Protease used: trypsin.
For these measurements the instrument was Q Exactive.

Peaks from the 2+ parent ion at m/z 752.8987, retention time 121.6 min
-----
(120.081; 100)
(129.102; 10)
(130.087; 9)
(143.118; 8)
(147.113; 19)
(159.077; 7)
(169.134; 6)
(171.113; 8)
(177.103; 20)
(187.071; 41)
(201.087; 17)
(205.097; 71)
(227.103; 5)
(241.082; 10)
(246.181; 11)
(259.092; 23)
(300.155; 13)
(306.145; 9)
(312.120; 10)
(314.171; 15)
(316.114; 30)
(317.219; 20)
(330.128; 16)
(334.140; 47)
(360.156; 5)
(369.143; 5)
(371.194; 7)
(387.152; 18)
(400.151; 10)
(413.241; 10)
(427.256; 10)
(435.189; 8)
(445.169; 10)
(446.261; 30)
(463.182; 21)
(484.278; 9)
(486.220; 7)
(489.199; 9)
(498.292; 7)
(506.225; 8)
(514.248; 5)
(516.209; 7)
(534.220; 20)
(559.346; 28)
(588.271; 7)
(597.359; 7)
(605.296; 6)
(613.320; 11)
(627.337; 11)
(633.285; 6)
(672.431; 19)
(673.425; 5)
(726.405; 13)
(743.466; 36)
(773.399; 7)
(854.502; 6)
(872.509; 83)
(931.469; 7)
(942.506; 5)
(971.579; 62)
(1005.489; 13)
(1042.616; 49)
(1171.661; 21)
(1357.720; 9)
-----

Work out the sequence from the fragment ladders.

In neutral form, the 2+ precursor at m/z 752.8987 has a mass of 1503.783 Da.

y-ion series, C-terminus onward, starting at 19.018 (water plus a proton):
y1 147.113: +128.095 = K
y2 246.181: +99.068 = V
y3 317.219: +71.038 = A
y4 446.261: +129.042 = E
y5 559.346: +113.085 = L/I
y6 672.431: +113.085 = L/I
y7 743.466: +71.035 = A
y8 872.509: +129.043 = E
y9 971.579: +99.070 = V
y10 1042.616: +71.037 = A
y11 1171.661: +129.045 = E
y13 1357.720: +186.059 = a mass that would fit A + D, or E + G
From the last y ion up to MH+: 147.07 = F

Series: b; read from: N-terminus; start: a proton (1.007):
b2 205.097: +204.090 = a mass that would fit F + G
b3 334.140: +129.043 = E
b4 463.182: +129.042 = E
b5 534.220: +71.038 = A
b6 633.285: +99.065 = V

Between the cleavages of b 205.097 and y 1357.720, by the precursor mass: 57.02 = G

Answer: the peptide is FGEEAVEAIIEAVK, with calculated mass 1503.782 Da. The ladders do not distinguish L from I.

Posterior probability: 99%
Ion assignments: {"imm. F": 120.081, "y8": 872.509, "b2": 205.097, "y9": 971.579, "y10": 1042.616, "b3": 334.140, "internal GE": 187.071, "y7": 743.466, "internal GEE": 316.114, "y4": 446.261, "y5": 559.346, "internal EE": 259.092, "y11": 1171.661, "b4": 463.182, "y3": 317.219, "a2": 177.103, "b5": 534.220, "y6": 672.431, "y1": 147.113, "internal GEEA": 387.152, "internal EA": 201.087, "internal EEA": 330.128, "internal EAI": 314.171, "internal EAV": 300.155, "y2": 246.181, "y1-H2O": 129.102, "internal EE-H2O": 241.082, "internal EAII": 427.256, "internal EEA-H2O": 312.120, "b4-H2O": 445.169, "internal VEAI": 413.241, "y1-NH3": 130.087, "y13": 1357.720, "a3": 306.145, "internal AV": 171.113, "a5": 506.225, "a4": 435.189, "internal AV-CO": 143.118, "internal AVEA": 371.194, "internal GE-CO": 159.077, "b5-H2O": 516.209, "a6": 605.296, "b6": 633.285, "y8-H2O": 854.502}